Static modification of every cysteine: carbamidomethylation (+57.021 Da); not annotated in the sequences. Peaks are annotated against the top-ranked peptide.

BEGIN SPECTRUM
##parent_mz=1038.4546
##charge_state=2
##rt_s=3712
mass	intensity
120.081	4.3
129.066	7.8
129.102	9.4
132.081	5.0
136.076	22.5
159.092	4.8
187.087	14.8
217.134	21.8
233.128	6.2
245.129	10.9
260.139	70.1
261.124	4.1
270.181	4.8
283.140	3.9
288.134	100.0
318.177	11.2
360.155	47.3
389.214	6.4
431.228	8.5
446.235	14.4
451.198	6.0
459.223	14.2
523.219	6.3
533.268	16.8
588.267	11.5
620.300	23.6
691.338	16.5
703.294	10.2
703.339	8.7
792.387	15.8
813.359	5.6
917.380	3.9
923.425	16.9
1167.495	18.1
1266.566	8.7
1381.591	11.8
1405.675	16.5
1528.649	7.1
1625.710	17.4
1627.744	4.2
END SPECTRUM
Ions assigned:
y3+ +GNK 318.18
y4+ +A 389.21
y5+ +G 446.24
y6+ +S 533.27
y7+ +S 620.30
y8+ +A 691.34
y9+ +T 792.39
y10+ +M 923.43
y12+ +ED 1167.50
y13+ +V 1266.57
y14+ +D 1381.59
y15+ +F 1528.65
y16+ +P 1625.71
y16++ 813.36
b2+ +TW 288.13
b3+ +Y 451.20
y1-H2O+ 129.10
a2+ 260.14
int GA 129.07
int PF-CO 217.13
int YP-CO 233.13
int PF 245.13
int YP 261.12
int PFD 360.16
int PFDV 459.22
int YPFD 523.22
int PFDVE 588.27
int PFDVED 703.29
Imm-F 120.08
Imm-Y 136.08
Imm-W 159.09
Candidate: TWYPFDVEDMTASSGAGNK
P(correct): 0.99
Modifications: none
Protein's organism: Homo sapiens
Order not fixed by the main ion series: T1-W2, E8-D9, G17-K19

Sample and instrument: The sample was obtained from Homo sapiens. The experiment used HCD for fragmentation.